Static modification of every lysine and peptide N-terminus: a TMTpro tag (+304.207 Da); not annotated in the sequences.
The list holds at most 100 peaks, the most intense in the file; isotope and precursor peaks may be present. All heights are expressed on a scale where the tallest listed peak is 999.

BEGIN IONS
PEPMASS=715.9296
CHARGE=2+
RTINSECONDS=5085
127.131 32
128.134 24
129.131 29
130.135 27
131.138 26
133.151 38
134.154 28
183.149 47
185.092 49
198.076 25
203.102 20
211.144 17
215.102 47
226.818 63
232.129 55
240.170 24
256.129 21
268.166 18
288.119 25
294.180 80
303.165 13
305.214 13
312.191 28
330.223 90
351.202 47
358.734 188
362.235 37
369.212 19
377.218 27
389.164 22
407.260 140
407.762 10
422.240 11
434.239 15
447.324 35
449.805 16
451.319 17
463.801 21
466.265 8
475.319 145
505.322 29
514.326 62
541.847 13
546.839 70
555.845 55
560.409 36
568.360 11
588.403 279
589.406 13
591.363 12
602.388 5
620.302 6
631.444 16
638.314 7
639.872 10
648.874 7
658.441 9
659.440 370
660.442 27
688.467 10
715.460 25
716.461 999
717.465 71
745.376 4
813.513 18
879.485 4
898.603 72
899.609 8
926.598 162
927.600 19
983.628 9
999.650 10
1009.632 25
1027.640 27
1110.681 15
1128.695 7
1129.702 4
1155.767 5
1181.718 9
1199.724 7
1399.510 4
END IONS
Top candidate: GLLAGPLTTANV (99%)
Chemical formula: C58[13C]7H112N14[15N]2O19 | Theoretical neutral mass: 1429.8465 Da | Precursor error: -1.3 ppm | Bonds covered: 9 of 11 | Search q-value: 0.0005 | From protein: ABC transporter, ATP-binding protein (Bd3807, Q6MGW2) | Residues: 241-252 | Organism: Bdellovibrio bacteriovorus | Stretches of unproven order: G5-P6, N11-V12
Interpreted peaks: 127.131 reporter ion, 128.134 reporter ion, 129.131 reporter ion, 130.135 reporter ion, 131.138 reporter ion, 133.151 reporter ion, 134.154 reporter ion, 183.149 int. PL-CO, 185.092 int. TT-H2O, 203.102 int. TT, 211.144 int. PL, 215.102 y2-NH3, 232.129 y2, 268.166 int. GPL, 294.180 int. PLT-H2O, 303.165 y3, 305.214 tag ion, 312.191 int. PLT, 362.235 b1, 369.212 int. GPLT, 447.324 a2, 475.319 b2, 560.409 a3, 588.403 b3, 589.406 b3 M+1, 631.444 a4, 659.440 b4, 660.442 b4 M+1, 813.513 b6, 898.603 a7, 899.609 a7 M+1, 926.598 b7, 927.600 b7 M+1, 999.650 a8, 1009.632 b8-H2O, 1027.640 b8, 1110.681 b9-H2O, 1128.695 b9, 1129.702 b9 M+1, 1181.718 b10-H2O, 1199.724 b10

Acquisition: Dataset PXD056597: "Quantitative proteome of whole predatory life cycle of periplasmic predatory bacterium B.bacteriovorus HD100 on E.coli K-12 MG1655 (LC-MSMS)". This sample is of Bdellovibrio bacteriovorus HD100 origin. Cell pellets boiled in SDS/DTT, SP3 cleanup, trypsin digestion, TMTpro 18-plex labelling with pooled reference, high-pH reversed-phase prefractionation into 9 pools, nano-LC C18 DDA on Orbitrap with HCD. Conditions of this sample: strain: HD100 and K-12 MG1655; material: cell pellet; genotype: wild type; medium: Ca/HEPES buffer. Proteins were digested with trypsin. For these measurements the instrument was Orbitrap Fusion Lumos.